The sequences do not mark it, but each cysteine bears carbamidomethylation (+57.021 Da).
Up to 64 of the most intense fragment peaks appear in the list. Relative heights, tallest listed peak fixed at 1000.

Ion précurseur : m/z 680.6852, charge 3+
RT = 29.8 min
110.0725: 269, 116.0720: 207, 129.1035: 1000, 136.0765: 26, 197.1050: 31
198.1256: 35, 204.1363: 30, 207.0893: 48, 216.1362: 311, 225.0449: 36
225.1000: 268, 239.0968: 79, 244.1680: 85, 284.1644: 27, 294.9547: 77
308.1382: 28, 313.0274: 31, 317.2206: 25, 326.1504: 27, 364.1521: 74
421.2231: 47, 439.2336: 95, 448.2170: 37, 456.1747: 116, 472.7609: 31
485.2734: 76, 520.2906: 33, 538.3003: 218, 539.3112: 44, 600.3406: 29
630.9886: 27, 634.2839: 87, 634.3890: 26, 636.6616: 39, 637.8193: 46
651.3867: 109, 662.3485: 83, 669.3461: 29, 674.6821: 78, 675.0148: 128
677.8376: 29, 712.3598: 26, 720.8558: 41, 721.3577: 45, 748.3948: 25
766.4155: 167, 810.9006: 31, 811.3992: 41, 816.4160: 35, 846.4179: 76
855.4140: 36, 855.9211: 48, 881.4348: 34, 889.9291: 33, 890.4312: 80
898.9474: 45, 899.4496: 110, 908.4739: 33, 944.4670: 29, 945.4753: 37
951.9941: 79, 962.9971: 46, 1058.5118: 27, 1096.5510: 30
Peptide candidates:
* HSTIVLDTNDKESPTASKP (confidence 0.99)
Mods: none
Theoretical neutral mass: 2039.0171 Da
Bonds covered: 12 of 18
Residues whose order the peaks leave open: T8-D10, E12-S13, P14-S17
Fragment ions:
110.0725 → imm H
116.0720 → y1
197.1050 → a2
198.1256 → int SK-H2O
207.0893 → b2-H2O
216.1362 → int SK
225.1000 → b2
244.1680 → y2
308.1382 → b3-H2O
326.1504 → b3
421.2231 → b4-H2O
439.2336 → b4
472.7609 → y9++
485.2734 → y5-H2O
520.2906 → b5-H2O
538.3003 → b5
600.3406 → y6
637.8193 → y12++
651.3867 → b6
674.6821 → prec-H2O+++
675.0148 → prec-NH3+++
720.8558 → b13++
721.3577 → b13++ iso1
748.3948 → b7-H2O
766.4155 → b7
810.9006 → b15-H2O++
811.3992 → b15-NH3++
816.4160 → y8
846.4179 → b16-H2O++
889.9291 → b17-H2O++
890.4312 → b17-NH3++
898.9474 → b17++
908.4739 → y17++
951.9941 → y18++
962.9971 → b18++
1096.5510 → b10

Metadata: Origin (species): Homo sapiens. Fragmentation was carried out by HCD.